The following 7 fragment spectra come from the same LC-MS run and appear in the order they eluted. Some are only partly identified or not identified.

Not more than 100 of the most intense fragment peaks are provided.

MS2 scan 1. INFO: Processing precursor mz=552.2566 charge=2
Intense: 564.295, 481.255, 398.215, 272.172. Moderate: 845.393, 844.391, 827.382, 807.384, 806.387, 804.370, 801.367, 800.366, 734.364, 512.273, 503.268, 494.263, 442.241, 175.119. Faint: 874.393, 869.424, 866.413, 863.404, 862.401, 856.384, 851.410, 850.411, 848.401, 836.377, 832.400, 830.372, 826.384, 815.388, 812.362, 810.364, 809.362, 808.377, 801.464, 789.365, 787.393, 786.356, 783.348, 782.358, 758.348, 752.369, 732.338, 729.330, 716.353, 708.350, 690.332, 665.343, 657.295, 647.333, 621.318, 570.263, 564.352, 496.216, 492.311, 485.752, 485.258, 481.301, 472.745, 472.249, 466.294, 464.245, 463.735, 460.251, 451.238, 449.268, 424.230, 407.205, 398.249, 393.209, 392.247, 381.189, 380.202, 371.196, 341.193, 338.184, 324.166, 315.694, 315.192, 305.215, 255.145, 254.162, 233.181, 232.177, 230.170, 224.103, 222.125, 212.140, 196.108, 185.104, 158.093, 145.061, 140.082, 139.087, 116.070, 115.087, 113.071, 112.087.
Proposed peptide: (tmtpro)-SGDTS(ph)PR
Est. probability: 0.99
Annotation:
- y1, 175.119
- y2, 272.172
- b1, 392.247
- b2, 449.268
- b3, 564.295
- b4, 665.343
- y1-NH3, 158.093
- y2-H2O, 254.162
- y2-NH3, 255.145
- y3-H3PO4, 341.193
- y4-H3PO4, 442.241
- b4-H2O, 647.333
- b5-H3PO4, 734.364
- parent-H3PO4++, 503.268
- immonium R-NH3, 112.087
- whole tag, 305.215

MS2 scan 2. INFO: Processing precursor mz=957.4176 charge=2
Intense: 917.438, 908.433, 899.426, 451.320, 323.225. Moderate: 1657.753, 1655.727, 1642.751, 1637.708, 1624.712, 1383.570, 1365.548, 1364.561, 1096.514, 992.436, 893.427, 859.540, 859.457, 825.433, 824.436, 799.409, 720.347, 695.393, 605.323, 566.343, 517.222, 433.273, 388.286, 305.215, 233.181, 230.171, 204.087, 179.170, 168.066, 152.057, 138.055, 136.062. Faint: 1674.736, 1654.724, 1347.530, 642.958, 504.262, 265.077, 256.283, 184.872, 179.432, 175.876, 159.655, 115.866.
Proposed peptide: (tmtpro)-QGDDS(ph)SDEEDK(tmtpro) with an M+1 precursor
Est. probability: 0.50
Alternatives: (tmtpro)-QGDDSS(ph)DEEDK(tmtpro) with an M+1 precursor (confidence 0.40)
Same sequence; the site is what is uncertain.
Annotation (first sequence):
- y1, 451.320
- y2, 566.343
- y3, 695.393
- y4, 824.436
- b1, 433.273
- b3, 605.323
- b4, 720.347
- b10-H3PO4, 1364.561
- whole tag, 305.215
- y4 13C, 825.433

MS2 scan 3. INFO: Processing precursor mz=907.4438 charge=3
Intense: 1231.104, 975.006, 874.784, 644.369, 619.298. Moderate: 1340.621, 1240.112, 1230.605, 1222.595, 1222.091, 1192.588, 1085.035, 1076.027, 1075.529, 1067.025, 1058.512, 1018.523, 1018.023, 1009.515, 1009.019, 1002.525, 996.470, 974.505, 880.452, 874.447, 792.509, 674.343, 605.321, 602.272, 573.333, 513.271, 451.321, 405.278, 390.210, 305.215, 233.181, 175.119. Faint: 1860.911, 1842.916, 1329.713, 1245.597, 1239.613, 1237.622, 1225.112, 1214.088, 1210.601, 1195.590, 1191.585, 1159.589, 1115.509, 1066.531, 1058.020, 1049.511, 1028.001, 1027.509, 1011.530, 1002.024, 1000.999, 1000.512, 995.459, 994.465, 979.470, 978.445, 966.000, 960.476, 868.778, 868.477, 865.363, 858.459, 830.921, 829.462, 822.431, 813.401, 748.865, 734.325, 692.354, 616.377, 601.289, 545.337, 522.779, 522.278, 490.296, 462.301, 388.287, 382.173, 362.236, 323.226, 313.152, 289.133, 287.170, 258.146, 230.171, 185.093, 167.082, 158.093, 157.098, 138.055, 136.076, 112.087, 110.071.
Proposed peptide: (tmtpro)-GQDS(ph)PLLQRPQHLMDQGQMR with an M+1 precursor
Est. probability: 0.99
Annotation:
- y1, 175.119
- y5, 619.298
- y6, 734.325
- y7, 865.363
- y8, 978.445
- y9, 1115.509
- y11, 1340.621
- y12++, 748.865
- y16++, 974.505
- b1, 362.236
- b2, 490.296
- b3, 605.321
- y1-NH3, 158.093
- y2-NH3, 289.133
- y5-NH3, 602.272
- y16-NH3++, 966.000
- y17-H3PO4++, 1009.019
- y18-H3PO4++, 1066.531
- b4-H3PO4, 674.343
- b15-H3PO4++, 1002.024
- a2, 462.301
- parent-H3PO4+++, 874.447
- immonium H, 110.071
- immonium R-NH3, 112.087
- whole tag, 305.215
- parent-H3PO4+++ 13C, 874.784
- y16++ 13C, 975.006
- b15-H3PO4++ 13C, 1002.525
- y17-H3PO4++ 13C, 1009.515
- y18-H3PO4++ 13C, 1067.025

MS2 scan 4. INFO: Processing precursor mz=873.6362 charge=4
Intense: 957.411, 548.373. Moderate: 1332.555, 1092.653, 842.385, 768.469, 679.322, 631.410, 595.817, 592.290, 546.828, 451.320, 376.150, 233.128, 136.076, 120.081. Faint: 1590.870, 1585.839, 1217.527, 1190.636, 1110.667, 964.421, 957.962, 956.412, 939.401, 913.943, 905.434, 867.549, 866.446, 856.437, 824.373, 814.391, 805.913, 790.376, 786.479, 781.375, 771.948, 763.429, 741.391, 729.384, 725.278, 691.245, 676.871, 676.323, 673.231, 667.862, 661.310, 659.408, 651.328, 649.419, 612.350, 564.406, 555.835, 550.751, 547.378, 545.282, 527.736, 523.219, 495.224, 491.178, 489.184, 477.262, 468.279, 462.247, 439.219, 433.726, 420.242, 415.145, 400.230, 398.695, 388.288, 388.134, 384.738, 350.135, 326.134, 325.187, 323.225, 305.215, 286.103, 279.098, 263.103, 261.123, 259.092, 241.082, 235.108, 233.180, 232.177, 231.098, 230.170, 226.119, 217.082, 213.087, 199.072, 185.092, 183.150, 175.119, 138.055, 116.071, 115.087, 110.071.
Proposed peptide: (tmtpro)-DGDSYDPYDFSDTEEEMPQVHT(ph)PK(tmtpro) with an M+1 precursor
Est. probability: 0.99
Annotation:
- y1, 451.320
- y2, 548.373
- y3, 729.384
- y4, 866.446
- y4++, 433.726
- y7, 1190.636
- y7++, 595.817
- y10++, 790.376
- b1, 420.242
- b2, 477.262
- b3, 592.290
- b4, 679.322
- b5, 842.385
- b6, 957.411
- b8, 1217.527
- b9, 1332.555
- y3-H3PO4, 631.410
- y4-H3PO4, 768.469
- y4-H3PO4++, 384.738
- y7-H3PO4, 1092.653
- y7-H3PO4++, 546.828
- y8-H3PO4++, 612.350
- y9-H3PO4++, 676.871
- y10-H3PO4++, 741.391
- y10-H2O++, 781.375
- y11-H3PO4++, 805.913
- y12-H3PO4++, 856.437
- y13-H3PO4++, 913.943
- b4-H2O, 661.310
- b5-H2O, 824.373
- b6-H2O, 939.401
- a4, 651.328
- a5, 814.391
- internal DP-CO, 185.092
- internal DT-H2O, 199.072
- internal DP, 213.087
- internal DT, 217.082
- internal PQ, 226.119
- internal TE, 231.098
- internal PY-CO, 233.128
- internal FS, 235.108
- internal EE-H2O, 241.082
- internal EE, 259.092
- internal PY, 261.123
- internal DF, 263.103
- internal YD, 279.098
- internal PQV, 325.187
- internal DFS, 350.135
- internal YDP, 376.150
- internal EEE, 388.134
- internal PQVH, 462.247
- internal TEEE, 489.184
- internal DPYD, 491.178
- internal PYDF, 523.219
- internal PYDFSD, 725.278
- immonium H, 110.071
- immonium F, 120.081
- immonium Y, 136.076
- whole tag, 305.215

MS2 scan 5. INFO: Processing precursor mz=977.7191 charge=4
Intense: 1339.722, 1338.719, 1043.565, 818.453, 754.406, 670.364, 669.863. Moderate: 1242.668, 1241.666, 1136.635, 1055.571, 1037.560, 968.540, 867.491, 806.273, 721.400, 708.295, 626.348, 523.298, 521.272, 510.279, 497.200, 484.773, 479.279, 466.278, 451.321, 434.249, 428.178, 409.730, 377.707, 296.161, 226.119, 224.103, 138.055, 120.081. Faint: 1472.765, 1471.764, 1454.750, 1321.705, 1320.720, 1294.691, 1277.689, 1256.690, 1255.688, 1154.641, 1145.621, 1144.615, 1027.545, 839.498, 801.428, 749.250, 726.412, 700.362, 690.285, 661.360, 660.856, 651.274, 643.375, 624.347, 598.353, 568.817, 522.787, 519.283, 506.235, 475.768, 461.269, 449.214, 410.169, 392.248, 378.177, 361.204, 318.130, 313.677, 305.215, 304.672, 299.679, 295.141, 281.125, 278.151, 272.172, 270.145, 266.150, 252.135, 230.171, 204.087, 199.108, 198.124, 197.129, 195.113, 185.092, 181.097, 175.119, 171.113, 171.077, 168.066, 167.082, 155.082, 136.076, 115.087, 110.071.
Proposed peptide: (tmtpro)-SSFQITSVTTDYEGPGS(ph)PGASDPPTPQPPTGPPPR with an M+1 precursor
Est. probability: 0.60
Alternatives: (tmtpro)-SSFQITSVTTDY(ph)EGPGSPGASDPPTPQPPTGPPPR with an M+1 precursor (confidence 0.25); (tmtpro)-SSFQITSVTTDYEGPGSPGAS(ph)DPPTPQPPTGPPPR with an M+1 precursor (confidence 0.10)
Same sequence; the site is what is uncertain.
Annotation (first sequence):
- y1, 175.119
- y2, 272.172
- y4, 466.278
- y5, 523.298
- y6, 624.347
- y7, 721.400
- y7++, 361.204
- y8, 818.453
- y8++, 409.730
- y10, 1043.565
- y11, 1144.615
- y12, 1241.666
- y13, 1338.719
- y13++, 669.863
- b1, 392.248
- b2, 479.279
- b3, 626.348
- b4, 754.406
- b5, 867.491
- b6, 968.540
- b7, 1055.571
- b8, 1154.641
- b9, 1255.688
- b11, 1471.764
- y8-NH3, 801.428
- y13-H2O, 1320.720
- y13-H2O++, 660.856
- b2-H2O, 461.269
- b7-H2O, 1037.560
- b8-H2O, 1136.635
- a3, 598.353
- a4, 726.412
- a5, 839.498
- internal GP, 155.082
- internal PT-CO, 171.113
- internal PT-H2O, 181.097
- internal PP, 195.113
- internal PQ-CO, 198.124
- internal PT, 199.108
- internal PQ, 226.119
- internal GPP, 252.135
- internal PPT-H2O, 278.151
- internal PPT, 296.161
- internal TTD, 318.130
- internal PGASD, 428.178
- internal PPTPQ, 521.272
- immonium F, 120.081
- immonium Y, 136.076
- whole tag, 305.215
- y13-H2O++ 13C, 661.360
- y13++ 13C, 670.364
- y11 13C, 1145.621
- y12 13C, 1242.668
- b9 13C, 1256.690
- y13 13C, 1339.722
- b11 13C, 1472.765

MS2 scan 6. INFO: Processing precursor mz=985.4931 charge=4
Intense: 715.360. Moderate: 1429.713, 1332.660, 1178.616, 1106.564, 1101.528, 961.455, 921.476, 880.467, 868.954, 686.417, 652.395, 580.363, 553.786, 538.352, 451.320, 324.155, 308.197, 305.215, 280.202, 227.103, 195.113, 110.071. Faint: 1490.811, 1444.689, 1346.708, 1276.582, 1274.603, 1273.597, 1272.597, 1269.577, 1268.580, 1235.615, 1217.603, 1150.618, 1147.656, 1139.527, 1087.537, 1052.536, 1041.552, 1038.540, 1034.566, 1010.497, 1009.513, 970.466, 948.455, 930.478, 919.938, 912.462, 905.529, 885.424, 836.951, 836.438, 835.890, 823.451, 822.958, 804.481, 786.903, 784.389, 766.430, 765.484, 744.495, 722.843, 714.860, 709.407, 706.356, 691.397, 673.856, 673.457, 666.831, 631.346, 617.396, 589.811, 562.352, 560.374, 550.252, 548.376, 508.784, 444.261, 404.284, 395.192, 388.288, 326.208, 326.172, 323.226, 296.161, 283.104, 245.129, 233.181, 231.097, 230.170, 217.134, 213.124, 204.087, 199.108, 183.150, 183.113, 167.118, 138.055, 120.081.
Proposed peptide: (tmtpro)-VGGVS(ph)PEEHPAPEVSTPFPPLPPEPEGGGEEK(tmtpro) with an M+1 precursor
Est. probability: 0.99
Annotation:
- y1, 451.320
- y2, 580.363
- y3, 709.407
- y4, 766.430
- y5, 823.451
- y6, 880.467
- y7, 1009.513
- y8, 1106.564
- y8++, 553.786
- y9, 1235.615
- y10, 1332.660
- y10++, 666.831
- y11, 1429.713
- y11++, 715.360
- y14++, 868.954
- y17++, 1041.552
- b1, 404.284
- b4, 617.396
- b5, 784.389
- b7, 1010.497
- b8, 1139.527
- b9, 1276.582
- b11, 1444.689
- b11++, 722.843
- b13++, 835.890
- b14++, 885.424
- b18++, 1101.528
- y2-H2O, 562.352
- y3-H2O, 691.397
- y9-H2O, 1217.603
- y11-H2O++, 706.356
- b5-H3PO4, 686.417
- b9-H3PO4, 1178.616
- b9-H3PO4++, 589.811
- b11-H3PO4, 1346.708
- b11-H3PO4++, 673.856
- b13-H3PO4++, 786.903
- b14-H3PO4++, 836.438
- b15-H2O++, 919.938
- b16-H3PO4++, 930.478
- b16-H2O++, 970.466
- b18-H3PO4++, 1052.536
- internal PP-CO, 167.118
- internal PP, 195.113
- internal TP, 199.108
- internal PF-CO, 217.134
- internal PE, 227.103
- internal PF, 245.129
- internal PPL, 308.197
- internal PPE, 324.155
- internal PEV, 326.172
- internal PAPE, 395.192
- internal PPEPE, 550.252
- internal PPLPPE, 631.346
- immonium H, 110.071
- immonium F, 120.081
- whole tag, 305.215

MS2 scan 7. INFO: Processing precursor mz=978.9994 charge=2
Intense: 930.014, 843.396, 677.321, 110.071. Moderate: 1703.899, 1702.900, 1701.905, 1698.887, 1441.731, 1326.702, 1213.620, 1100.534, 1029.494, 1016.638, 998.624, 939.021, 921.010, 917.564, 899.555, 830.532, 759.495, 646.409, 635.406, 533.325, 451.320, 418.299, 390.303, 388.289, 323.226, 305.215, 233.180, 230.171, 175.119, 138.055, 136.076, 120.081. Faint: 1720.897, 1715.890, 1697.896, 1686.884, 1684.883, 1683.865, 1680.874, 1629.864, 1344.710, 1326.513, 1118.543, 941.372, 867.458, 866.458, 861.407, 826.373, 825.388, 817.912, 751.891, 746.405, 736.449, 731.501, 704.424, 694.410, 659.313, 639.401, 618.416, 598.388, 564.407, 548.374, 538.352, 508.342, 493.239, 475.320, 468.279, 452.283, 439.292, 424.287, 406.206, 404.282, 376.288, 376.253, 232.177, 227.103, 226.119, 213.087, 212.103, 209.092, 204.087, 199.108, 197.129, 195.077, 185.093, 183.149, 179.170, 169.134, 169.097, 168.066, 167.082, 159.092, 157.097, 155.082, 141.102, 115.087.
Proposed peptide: (tmtpro)-LDLLASVPS(ph)PSSSGSR
Est. probability: 0.99
Annotation:
- y1, 175.119
- y4, 406.206
- y5, 493.239
- y7, 677.321
- y9, 941.372
- b1, 418.299
- b2, 533.325
- b3, 646.409
- b4, 759.495
- b5, 830.532
- b6, 917.564
- b7, 1016.638
- y7-H2O, 659.313
- y9-H3PO4, 843.396
- y11-H3PO4, 1029.494
- y12-H3PO4, 1100.534
- y13-H3PO4, 1213.620
- y14-H3PO4, 1326.702
- y15-H3PO4, 1441.731
- b6-H2O, 899.555
- b7-H2O, 998.624
- a1, 390.303
- a3, 618.416
- a4, 731.501
- parent-H3PO4++, 930.014
- internal PS-CO, 157.097
- internal PS-H2O, 167.082
- internal VP-CO, 169.134
- internal PS, 185.093
- internal VP, 197.129
- whole tag, 305.215

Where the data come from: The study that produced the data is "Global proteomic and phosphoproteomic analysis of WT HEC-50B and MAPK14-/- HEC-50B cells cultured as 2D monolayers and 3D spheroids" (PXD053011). Organism(s): Homo sapiens. Digestion protease: trypsin. Data were collected with HCD fragmentation on Orbitrap Exploris 480.